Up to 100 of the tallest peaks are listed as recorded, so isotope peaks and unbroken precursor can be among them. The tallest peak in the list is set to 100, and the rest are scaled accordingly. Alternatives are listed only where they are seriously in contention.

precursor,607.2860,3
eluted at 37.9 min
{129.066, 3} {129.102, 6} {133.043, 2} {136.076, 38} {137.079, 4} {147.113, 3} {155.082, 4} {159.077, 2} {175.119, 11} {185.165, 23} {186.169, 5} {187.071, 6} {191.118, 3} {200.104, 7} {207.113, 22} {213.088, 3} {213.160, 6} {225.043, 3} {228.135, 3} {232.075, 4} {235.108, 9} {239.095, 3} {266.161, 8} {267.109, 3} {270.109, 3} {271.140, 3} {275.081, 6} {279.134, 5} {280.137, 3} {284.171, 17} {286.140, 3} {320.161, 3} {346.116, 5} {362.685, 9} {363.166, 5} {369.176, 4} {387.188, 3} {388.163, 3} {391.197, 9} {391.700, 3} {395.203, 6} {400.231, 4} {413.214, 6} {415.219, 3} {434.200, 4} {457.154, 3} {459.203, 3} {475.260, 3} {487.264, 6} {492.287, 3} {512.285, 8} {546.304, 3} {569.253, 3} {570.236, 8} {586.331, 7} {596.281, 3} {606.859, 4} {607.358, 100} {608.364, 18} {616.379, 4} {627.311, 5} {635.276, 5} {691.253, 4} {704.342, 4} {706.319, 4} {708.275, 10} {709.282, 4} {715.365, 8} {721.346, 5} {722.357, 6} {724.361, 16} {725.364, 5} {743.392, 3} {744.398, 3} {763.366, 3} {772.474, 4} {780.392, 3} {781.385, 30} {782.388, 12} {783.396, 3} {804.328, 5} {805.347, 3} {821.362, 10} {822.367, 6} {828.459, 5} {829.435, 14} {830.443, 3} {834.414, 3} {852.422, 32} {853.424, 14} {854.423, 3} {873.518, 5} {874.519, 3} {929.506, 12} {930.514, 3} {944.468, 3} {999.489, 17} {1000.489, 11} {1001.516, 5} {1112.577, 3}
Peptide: YAQAC[Carbamidomethyl]NLFAGPDVEHK
Certainty: confident
Other candidates: none in contention
Chemical formula: C80H118N22O25S
Theoretical neutral mass: 1818.8359 Da
Explained intensity: 54%
Bonds covered: 13 of 15
Protein: Monooxygenase (FRAAL3435, Q0RK79)
Position in protein: 195-210
Measured neutral mass: 1818.836 Da
Residues the ladder does not order: Y1-A2, C5-N6
Ion assignments:
y1 +K	147.113
y2 +H	284.171
y3 +E	413.214
y3++	207.113
y4 +V	512.285
y5 +D	627.311
y6 +P	724.361
y6++	362.685
y7 +G	781.385
y7++	391.197
y8 +A	852.422
y9 +F	999.489
y10 +L	1112.577
b2 +YA	235.108
b3 +Q	363.166
b4 +A	434.200
b6 +C[Carbamidomethyl]N	708.275
b7 +L	821.362
y1-H2O	129.102
y2-H2O	266.161
y3-H2O	395.203
y7-H2O	763.366
y8-H2O	834.414
b6-NH3	691.253
b7-NH3	804.328
int AG	129.066
int GP	155.082
int AQ	200.104
int PD	213.088
int NL	228.135
int AC[Carbamidomethyl]	232.075
int EH	267.109
int GPD	270.109
int AQA	271.140
int C[Carbamidomethyl]N	275.081
int AC[Carbamidomethyl]N	346.116
int GPDV	369.176
int C[Carbamidomethyl]NL	388.163
int AC[Carbamidomethyl]NL	459.203
imm C(cam)	133.043
imm Y	136.076
imm Y isotope	137.079
y7++ isotope	391.700
b6 isotope	709.282
y6 isotope	725.364
y7 isotope	782.388
y7 2nd isotope	783.396
b7 isotope	822.367
y8 isotope	853.424
y8 2nd isotope	854.423
y9 isotope	1000.489

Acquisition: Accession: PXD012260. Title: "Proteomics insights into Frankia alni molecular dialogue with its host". Organism: Frankia alni ACN14a. The sample: strain: ACN14a. Protein cleavage by trypsin. The spectra were recorded on Q Exactive.